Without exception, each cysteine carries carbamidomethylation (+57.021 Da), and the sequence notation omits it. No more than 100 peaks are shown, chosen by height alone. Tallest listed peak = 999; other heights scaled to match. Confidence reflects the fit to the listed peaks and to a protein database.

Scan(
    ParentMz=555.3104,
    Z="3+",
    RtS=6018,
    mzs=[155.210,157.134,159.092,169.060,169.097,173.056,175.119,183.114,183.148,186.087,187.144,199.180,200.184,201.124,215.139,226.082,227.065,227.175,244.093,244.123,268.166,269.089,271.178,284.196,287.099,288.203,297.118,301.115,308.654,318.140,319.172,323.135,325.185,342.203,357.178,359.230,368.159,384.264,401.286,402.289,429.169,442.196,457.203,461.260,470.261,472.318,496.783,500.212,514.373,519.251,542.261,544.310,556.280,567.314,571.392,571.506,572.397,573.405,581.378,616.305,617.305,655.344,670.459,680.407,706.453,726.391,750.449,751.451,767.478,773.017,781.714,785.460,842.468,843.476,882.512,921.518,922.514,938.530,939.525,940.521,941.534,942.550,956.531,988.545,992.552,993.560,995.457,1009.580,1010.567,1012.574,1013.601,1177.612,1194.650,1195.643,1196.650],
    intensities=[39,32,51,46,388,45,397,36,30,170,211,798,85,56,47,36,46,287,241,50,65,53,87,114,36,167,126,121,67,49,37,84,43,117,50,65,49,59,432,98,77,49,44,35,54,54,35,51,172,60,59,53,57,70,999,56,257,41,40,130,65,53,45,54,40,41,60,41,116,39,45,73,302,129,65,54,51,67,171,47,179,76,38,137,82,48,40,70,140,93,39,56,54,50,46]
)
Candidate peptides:
- LLDQGQAGD[Dehydrated]NVGLLLR - 0.85
Modifications: dehydration on D9; Elemental formula: C72H122N22O23; Backbone bonds with an ion: 11 of 15; Observed mass: 1662.909 Da
What each peak is: 175.119 (y1+), 186.087 (internal QG), 199.180 (a2+), 200.184 (a2+ 13C), 226.082 (internal AGD[Dehydrated]), 227.175 (b2+), 244.093 (internal DQ), 269.089 (internal GD[Dehydrated]N), 271.178 (y2-NH3+), 284.196 (internal GLL), 288.203 (y2+), 301.115 (internal DQG), 342.203 (b3+), 357.178 (internal LDQ), 384.264 (y3-NH3+), 401.286 (y3+), 402.289 (y3+ 13C), 429.169 (internal DQGQ), 461.260 (y9-NH3++), 470.261 (b4+), 496.783 (y10-NH3++), 514.373 (y4+), 571.392 (y5+), 572.397 (y5+ 13C), 573.405 (y5+ 13C2), 655.344 (b6+), 670.459 (y6+), 767.478 (y7-NH3+), 921.518 (y9-NH3+), 922.514 (y9-NH3+ 13C), 938.530 (y9+), 992.552 (y10-NH3+), 993.560 (y10-NH3+ 13C), 1009.580 (y10+), 1194.650 (y12+), 1195.643 (y12+ 13C), 1196.650 (y12+ 13C2)

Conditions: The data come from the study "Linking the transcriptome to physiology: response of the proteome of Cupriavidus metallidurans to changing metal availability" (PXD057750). Source organism: Cupriavidus metallidurans CH34. Conditions of this sample: medium: Tris-buffered mineral salt medium with sodium gluconate. The protease used was trypsin. Instrument and fragmentation method: Orbitrap Exploris 480, HCD.